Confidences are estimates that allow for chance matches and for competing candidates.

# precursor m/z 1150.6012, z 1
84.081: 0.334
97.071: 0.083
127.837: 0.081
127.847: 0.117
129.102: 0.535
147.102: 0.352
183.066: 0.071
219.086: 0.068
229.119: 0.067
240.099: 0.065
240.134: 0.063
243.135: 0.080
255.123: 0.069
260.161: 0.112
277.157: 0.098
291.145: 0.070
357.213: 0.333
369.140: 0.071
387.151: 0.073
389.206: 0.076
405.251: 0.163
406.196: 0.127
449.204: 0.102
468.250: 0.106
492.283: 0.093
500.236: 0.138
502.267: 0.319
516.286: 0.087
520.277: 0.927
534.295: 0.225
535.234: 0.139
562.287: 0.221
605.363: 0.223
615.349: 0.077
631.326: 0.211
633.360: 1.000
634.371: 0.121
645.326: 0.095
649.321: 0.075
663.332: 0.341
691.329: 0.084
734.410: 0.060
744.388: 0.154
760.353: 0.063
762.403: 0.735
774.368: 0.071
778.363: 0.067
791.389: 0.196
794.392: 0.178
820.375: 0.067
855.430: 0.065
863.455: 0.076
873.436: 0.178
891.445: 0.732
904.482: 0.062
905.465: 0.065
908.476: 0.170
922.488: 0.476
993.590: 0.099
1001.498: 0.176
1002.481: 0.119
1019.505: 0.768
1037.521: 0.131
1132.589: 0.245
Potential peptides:
1. VEKYIEEQL | firm
PTMs: none
Mass error: +1.9 ppm
Matched intensity: 69%
Observed mass: 1149.594 Da
Order not fixed by the main ion series: V1-E2
Assigned peaks: 84.081 immonium K-17, 229.119 b2, 243.135 internal IE, 260.161 y2, 277.157 internal YI, 357.213 b3, 369.140 internal EEQ-18, 387.151 internal EEQ, 389.206 y3, 405.251 internal KYI, 406.196 internal YIE, 492.283 a4, 500.236 y4-18, 502.267 b4-18, 520.277 b4, 534.295 internal EKYI, 605.363 a5, 615.349 b5-18, 631.326 y5, 633.360 b5, 734.410 a6, 744.388 b6-18, 762.403 b6, 794.392 y6, 863.455 a7, 873.436 b7-18, 891.445 b7, 904.482 y7-18, 905.465 y7-17, 922.488 y7, 1001.498 b8-18, 1002.481 b8-17, 1019.505 b8, 1132.589 precursor-18

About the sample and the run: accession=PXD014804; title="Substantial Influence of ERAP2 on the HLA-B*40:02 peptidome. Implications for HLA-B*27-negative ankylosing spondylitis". Sample species: Homo sapiens. Recorded for this sample: strain: HMy2.C1R transfected with HLA-B*40:02; material: B lymphoblastoid cells; extract: HLA class I-bound peptides (W6/32 immunoaffinity, acid elution). Enzyme field: none; sample not digested. The peptide ions were fragmented by HCD; the mass spectrometer was Q Exactive.